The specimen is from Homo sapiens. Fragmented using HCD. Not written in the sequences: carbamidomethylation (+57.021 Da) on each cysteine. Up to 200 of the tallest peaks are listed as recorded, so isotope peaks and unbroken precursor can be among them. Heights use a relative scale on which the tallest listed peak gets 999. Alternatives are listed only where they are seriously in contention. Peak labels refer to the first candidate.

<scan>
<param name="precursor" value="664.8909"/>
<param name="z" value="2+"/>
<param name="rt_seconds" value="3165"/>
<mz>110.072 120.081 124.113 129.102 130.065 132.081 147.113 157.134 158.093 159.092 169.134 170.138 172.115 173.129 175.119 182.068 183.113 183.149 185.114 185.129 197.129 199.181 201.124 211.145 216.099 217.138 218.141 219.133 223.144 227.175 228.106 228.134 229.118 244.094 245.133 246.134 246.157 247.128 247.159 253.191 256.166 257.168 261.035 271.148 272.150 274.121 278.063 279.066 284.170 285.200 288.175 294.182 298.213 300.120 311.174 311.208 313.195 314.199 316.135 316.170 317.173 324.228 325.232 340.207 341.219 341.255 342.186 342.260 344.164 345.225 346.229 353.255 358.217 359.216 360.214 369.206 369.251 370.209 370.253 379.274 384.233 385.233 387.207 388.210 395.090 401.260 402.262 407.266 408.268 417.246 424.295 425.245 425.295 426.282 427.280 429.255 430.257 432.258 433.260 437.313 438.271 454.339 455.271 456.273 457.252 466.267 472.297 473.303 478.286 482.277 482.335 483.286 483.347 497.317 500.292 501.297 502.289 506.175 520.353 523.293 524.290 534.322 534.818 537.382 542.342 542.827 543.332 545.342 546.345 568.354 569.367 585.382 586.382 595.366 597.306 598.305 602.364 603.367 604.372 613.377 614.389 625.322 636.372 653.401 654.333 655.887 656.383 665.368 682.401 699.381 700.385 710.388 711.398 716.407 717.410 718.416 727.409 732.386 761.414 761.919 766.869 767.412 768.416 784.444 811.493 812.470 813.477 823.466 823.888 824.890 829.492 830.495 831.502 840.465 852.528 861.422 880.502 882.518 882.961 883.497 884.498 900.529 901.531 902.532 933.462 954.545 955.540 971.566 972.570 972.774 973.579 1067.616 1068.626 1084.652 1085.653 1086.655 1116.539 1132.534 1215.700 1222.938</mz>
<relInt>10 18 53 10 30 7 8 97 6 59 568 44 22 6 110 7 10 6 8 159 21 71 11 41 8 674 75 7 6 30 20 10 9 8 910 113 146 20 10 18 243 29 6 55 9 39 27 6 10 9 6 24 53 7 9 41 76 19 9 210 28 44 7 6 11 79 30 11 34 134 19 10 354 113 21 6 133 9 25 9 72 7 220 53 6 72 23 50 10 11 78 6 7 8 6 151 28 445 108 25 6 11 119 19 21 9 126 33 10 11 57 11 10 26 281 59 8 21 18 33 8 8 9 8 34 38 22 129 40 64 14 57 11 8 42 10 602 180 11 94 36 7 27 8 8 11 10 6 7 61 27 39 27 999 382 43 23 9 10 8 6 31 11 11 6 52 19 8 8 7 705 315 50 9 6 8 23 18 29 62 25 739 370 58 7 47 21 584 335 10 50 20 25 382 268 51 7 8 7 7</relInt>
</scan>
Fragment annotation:
mz,ion
175.119,y1+
246.157,y2+
345.225,y3+
432.258,y4+
545.342,y5+
602.364,y6+
716.407,y7+
829.492,y8+
900.529,y9+
971.566,y10+
1084.652,y11+
542.827,y11++
1215.700,y12+
245.133,b2+
358.217,b3+
429.255,b4+
500.292,b5+
613.377,b6+
784.444,b8+
158.093,y1-NH3+
699.381,y7-NH3+
812.470,y8-NH3+
882.518,y9-H2O+
883.497,y9-NH3+
954.545,y10-NH3+
1067.616,y11-NH3+
340.207,b3-H2O+
482.277,b5-H2O+
595.366,b6-H2O+
710.388,b7-NH3+
767.412,b8-NH3+
880.502,b9-NH3+
217.138,a2+
401.260,a4+
472.297,a5+
585.382,a6+
655.887,precursor-H2O++
157.134,int LA-CO
173.129,int LS-CO
183.113,int LS-H2O
185.129,int LA
201.124,int LS
228.134,int LN
256.166,int LAA
316.170,int MLA
369.251,int LAAL
370.209,int AALN
387.207,int MLAA
218.141,a2+ iso1
246.134,b2+ iso1
247.159,y2+ iso1
257.168,int LAA iso1
317.173,int MLA iso1
346.229,y3+ iso1
370.253,int LAAL iso1
388.210,int MLAA iso1
402.262,a4+ iso1
430.257,b4+ iso1
433.260,y4+ iso1
473.303,a5+ iso1
501.297,b5+ iso1
543.332,y11++ iso1
546.345,y5+ iso1
586.382,a6+ iso1
603.367,y6+ iso1
604.372,y6+ iso2
656.383,precursor-H2O++ iso1
700.385,y7-NH3+ iso1
717.410,y7+ iso1
718.416,y7+ iso2
768.416,b8-NH3+ iso1
813.477,y8-NH3+ iso1
830.495,y8+ iso1
831.502,y8+ iso2
884.498,y9-NH3+ iso1
901.531,y9+ iso1
902.532,y9+ iso2
955.540,y10-NH3+ iso1
972.570,y10+ iso1
973.579,y10+ iso2
1068.626,y11-NH3+ iso1
1085.653,y11+ iso1
1086.655,y11+ iso2
Peptide: LMLAALNGLSVAR
Match confidence: high, 99%
PTMs: none | Elemental formula: C58H105N17O16S | Calculated monoisotopic mass: 1327.7646 Da | Mass error: +2.0 ppm | Matched intensity: 80% | Source protein: Tyrosine-protein phosphatase non-receptor type 14 (PTPN14, Q15678) | Residues: 865-877 | Protein's organism: Homo sapiens | Residues the ladder does not order: none